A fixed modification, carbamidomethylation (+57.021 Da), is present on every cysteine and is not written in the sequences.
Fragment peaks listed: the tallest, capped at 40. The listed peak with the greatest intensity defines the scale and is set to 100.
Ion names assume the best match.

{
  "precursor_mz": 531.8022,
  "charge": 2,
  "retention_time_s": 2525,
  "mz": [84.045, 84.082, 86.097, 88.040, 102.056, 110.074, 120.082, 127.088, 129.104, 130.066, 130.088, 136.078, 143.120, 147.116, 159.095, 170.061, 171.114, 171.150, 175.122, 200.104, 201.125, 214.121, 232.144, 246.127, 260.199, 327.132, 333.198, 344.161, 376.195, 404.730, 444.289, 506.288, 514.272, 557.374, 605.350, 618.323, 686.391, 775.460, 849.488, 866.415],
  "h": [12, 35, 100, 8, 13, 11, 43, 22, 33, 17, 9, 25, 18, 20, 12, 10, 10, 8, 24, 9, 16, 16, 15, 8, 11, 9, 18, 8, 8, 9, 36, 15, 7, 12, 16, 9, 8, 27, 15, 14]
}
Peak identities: [(147.12, "y1+ +K"), (260.20, "y2+ +L"), (444.29, "y4+ +PS"), (557.37, "y5+ +I"), (849.49, "y7+ +YE"), (214.12, "b2+ +VN"), (129.10, "y1-H2O+"), (130.09, "y1-NH3+"), (84.05, "imm E-H2O"), (84.08, "imm K-NH3"), (86.10, "imm L/I"), (102.06, "imm E"), (136.08, "imm Y")]
Best candidate: VNYEIPSLK
Match confidence: confident, 99%
Alternative assignments: none
Mods: none; Monoisotopic mass: 1061.5757 Da; Error: +13.3 ppm; Matched intensity: 47%; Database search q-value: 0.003; Taxon: Homo sapiens; Observed mass: 1061.590 Da

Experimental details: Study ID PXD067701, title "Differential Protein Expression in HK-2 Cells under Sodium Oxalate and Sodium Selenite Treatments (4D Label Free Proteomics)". The sample under study is from Homo sapiens. Conditions of this sample: strain: HK-2; material: cells. The digesting enzyme was trypsin. Spectra from Q Exactive, fragmentation method HCD.